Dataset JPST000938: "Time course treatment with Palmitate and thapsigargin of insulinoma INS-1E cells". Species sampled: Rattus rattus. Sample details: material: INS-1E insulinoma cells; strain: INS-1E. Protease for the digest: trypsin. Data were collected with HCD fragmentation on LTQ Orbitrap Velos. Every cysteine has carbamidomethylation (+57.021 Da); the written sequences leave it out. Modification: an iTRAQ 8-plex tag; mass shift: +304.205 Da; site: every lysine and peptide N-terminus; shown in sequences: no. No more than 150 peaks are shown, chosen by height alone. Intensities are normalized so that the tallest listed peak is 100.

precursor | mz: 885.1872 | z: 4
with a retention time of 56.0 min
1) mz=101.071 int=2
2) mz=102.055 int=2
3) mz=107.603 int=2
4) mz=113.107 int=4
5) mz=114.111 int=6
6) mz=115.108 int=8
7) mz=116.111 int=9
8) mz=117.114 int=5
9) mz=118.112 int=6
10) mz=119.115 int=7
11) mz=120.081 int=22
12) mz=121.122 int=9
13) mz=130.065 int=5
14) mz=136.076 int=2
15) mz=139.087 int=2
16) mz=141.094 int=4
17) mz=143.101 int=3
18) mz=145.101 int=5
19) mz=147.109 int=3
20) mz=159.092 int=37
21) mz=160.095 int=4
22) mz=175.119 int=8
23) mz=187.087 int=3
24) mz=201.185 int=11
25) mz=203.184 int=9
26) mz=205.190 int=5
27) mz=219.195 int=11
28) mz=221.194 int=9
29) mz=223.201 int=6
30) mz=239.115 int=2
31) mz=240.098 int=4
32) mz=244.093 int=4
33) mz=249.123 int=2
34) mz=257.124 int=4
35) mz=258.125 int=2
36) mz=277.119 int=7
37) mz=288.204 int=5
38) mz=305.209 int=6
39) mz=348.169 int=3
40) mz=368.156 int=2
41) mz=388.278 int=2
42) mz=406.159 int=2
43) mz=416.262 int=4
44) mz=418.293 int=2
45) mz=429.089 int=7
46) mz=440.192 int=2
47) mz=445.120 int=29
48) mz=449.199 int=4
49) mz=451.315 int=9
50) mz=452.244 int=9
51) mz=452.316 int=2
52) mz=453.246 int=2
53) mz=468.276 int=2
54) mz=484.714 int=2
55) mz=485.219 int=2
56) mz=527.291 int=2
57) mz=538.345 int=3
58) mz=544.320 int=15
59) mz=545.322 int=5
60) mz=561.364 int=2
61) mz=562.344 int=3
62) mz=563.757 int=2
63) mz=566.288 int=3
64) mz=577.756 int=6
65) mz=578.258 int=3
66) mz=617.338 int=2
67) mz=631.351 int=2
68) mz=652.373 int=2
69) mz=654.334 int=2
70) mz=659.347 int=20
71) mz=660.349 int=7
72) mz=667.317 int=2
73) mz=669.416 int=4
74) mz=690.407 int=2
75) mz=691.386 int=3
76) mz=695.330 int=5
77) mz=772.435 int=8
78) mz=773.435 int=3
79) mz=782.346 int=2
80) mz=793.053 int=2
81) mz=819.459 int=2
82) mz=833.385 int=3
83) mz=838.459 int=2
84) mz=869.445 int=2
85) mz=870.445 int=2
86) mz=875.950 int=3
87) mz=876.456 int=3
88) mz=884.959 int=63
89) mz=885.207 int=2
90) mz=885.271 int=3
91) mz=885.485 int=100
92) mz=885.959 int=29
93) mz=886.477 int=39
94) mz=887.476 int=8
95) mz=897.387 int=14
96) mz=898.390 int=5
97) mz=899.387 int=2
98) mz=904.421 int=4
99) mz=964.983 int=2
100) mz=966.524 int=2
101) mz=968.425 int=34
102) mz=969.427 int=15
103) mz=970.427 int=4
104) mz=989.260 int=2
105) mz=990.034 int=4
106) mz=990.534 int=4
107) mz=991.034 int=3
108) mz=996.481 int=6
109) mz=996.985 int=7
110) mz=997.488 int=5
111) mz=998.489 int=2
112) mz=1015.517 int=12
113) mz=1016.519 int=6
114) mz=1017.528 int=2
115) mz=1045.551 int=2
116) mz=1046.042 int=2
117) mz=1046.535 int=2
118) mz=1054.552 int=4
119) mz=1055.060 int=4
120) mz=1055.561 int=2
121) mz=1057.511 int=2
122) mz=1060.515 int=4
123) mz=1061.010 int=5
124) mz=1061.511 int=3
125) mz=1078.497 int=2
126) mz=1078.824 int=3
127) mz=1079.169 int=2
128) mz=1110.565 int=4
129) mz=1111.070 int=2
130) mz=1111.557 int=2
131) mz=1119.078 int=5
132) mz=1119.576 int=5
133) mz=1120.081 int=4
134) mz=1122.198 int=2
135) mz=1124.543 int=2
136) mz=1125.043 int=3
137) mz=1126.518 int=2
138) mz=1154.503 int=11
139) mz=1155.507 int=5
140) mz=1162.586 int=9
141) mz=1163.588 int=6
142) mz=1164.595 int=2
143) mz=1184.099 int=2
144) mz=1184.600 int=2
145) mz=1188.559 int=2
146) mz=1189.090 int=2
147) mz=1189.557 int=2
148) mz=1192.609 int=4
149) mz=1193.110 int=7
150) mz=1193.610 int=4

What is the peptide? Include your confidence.
M[+15.9949]NESDAWFEEKQQQFENLDQQLR (99%)

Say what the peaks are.
175.119  y1
288.204  y2
416.262  y3
544.320  y4
659.347  y5
772.435  y6
1015.517  y8
1162.586  y9
990.034  y13^2
1054.552  y14^2
1119.078  y15^2
1192.609  y16^2
452.244  b1
566.288  b2
695.330  b3
897.387  b5
968.425  b6
1154.503  b7
996.481  b11^2
1060.515  b12^2
1124.543  b13^2
1188.559  b14^2
527.291  y4-NH3
869.445  y7-NH3
1045.551  y14-H2O^2
1110.565  y15-NH3^2
1184.099  y16-NH3^2
833.385  b5-CH4SO
904.421  b6-CH4SO
1126.518  a7
244.093  int NE
249.123  int FE-CO
257.124  int QQ
258.125  int AW
277.119  int FE
406.159  int FEE
561.364  int KQ
562.344  int EK
690.407  int EKQ
691.386  int EEK
819.459  int EEKQ
838.459  int FEEK
101.071  immonium Q
102.055  immonium E
159.092  immonium W
305.209  intact tag
113.107  tag reporter
114.111  tag reporter
115.108  tag reporter
116.111  tag reporter
117.114  tag reporter
118.112  tag reporter
119.115  tag reporter
121.122  tag reporter
160.095  immonium W iso1
453.246  b1 iso1
545.322  y4 iso1
660.349  y5 iso1
773.435  y6 iso1
898.390  b5 iso1
899.387  b5 iso2
969.427  b6 iso1
970.427  b6 iso2
990.534  y13^2 iso1
991.034  y13^2 iso2
996.985  b11^2 iso1
997.488  b11^2 iso2
1016.519  y8 iso1
1017.528  y8 iso2
1046.042  y14-H2O^2 iso1
1046.535  y14-H2O^2 iso2
1055.060  y14^2 iso1
1055.561  y14^2 iso2
1061.010  b12^2 iso1
1061.511  b12^2 iso2
1111.070  y15-NH3^2 iso1
1111.557  y15-NH3^2 iso2
1119.576  y15^2 iso1
1120.081  y15^2 iso2
1125.043  b13^2 iso1
1155.507  b7 iso1
1163.588  y9 iso1
1164.595  y9 iso2
1184.600  y16-NH3^2 iso1
1193.110  y16^2 iso1
1193.610  y16^2 iso2

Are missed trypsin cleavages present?
1 (after K11).